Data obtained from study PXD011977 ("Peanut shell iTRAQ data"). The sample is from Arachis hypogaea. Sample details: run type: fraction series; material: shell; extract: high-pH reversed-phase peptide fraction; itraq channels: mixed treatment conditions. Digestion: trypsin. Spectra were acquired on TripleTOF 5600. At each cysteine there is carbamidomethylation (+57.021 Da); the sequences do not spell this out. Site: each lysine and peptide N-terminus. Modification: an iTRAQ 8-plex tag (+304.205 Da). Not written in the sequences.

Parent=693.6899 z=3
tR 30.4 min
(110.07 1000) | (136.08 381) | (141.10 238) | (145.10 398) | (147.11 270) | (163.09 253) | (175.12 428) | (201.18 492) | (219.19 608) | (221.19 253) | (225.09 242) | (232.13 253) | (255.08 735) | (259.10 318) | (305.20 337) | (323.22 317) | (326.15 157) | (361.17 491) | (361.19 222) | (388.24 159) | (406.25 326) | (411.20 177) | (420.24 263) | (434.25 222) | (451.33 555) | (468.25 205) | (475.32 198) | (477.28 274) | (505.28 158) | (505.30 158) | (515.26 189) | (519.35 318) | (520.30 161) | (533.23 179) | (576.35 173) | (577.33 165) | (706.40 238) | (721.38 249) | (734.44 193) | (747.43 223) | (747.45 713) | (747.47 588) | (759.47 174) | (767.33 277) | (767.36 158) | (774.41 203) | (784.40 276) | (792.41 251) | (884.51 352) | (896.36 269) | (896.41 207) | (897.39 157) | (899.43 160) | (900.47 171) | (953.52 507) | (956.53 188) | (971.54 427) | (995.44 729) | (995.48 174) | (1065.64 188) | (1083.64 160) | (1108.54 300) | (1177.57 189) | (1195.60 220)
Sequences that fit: {"TLIDHSIVESFGDEGR": "confident, 99%"}
Molecular formula: C83[13C]7H143N24[15N]O31
Mass error: -5.2 ppm
Intensity explained: 28%
Bond coverage: 10 of 15
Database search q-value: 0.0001
Precursor neutral mass: 2078.048 Da
Order not shown by the fragments: I3-D4, S10-F11, G12-G15
Fragment assignments:
175.12: y1
406.25: b1
477.28: b6-H2O^2+
519.35: b2
533.23: y5
747.45: b4
767.33: y7
884.51: b5
896.36: y8
953.52: b6-H2O
971.54: b6
995.44: y9
1108.54: y10
1177.57: y11-H2O